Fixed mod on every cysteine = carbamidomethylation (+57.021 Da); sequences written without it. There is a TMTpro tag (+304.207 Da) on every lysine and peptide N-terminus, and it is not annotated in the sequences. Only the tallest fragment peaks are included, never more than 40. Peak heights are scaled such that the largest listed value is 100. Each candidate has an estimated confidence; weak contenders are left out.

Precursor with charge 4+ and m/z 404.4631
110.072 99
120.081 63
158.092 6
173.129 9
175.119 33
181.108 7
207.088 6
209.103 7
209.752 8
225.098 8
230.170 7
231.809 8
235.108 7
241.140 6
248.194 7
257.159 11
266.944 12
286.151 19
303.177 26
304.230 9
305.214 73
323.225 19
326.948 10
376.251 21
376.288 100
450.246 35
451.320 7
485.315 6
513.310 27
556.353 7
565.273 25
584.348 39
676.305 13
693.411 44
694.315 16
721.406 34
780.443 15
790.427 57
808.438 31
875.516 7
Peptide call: AHAHSLEDFQR
Reliability: firm, 99%
Mods: only the fixed ones
Precursor mass error: -0.1 ppm
Bond coverage: 10 of 10
Species: Python bivittatus
Observed mass: 1613.823 Da
Stretches of unproven order: none
Annotation: Imm-H = 110.072; Imm-F = 120.081; y1-NH3 = 158.092; y1 = 175.119; HA-CO internal = 181.108; HS-H2O internal = 207.088; HA internal = 209.103; HS internal = 225.098; b4+++ = 241.140; b2++ = 257.159; y2-NH3 = 286.151; y2 = 303.177; intact tag = 305.214; b1 = 376.251; y3 = 450.246; a2 = 485.315; b2 = 513.310; a3 = 556.353; y4 = 565.273; b3 = 584.348; y5-H2O = 676.305; a4 = 693.411; y5 = 694.315; b4 = 721.406; a5 = 780.443; b5-H2O = 790.427; b5 = 808.438

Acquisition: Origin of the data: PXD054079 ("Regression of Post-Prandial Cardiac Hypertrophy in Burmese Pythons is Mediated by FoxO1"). Sample from Python bivittatus. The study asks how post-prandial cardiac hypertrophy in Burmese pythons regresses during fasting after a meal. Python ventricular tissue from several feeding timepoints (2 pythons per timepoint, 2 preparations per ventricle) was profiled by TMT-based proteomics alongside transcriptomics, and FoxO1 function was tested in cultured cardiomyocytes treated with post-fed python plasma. Conditions of this sample: material: heart ventricle tissue; mixed: pooled feeding timepoints (TMT multiplex). The enzyme used for digestion was trypsin. Instrument | Q Exactive HF-X. Multiply charged fragments may be listed at their singly charged m/z, since the data were charge-deconvoluted.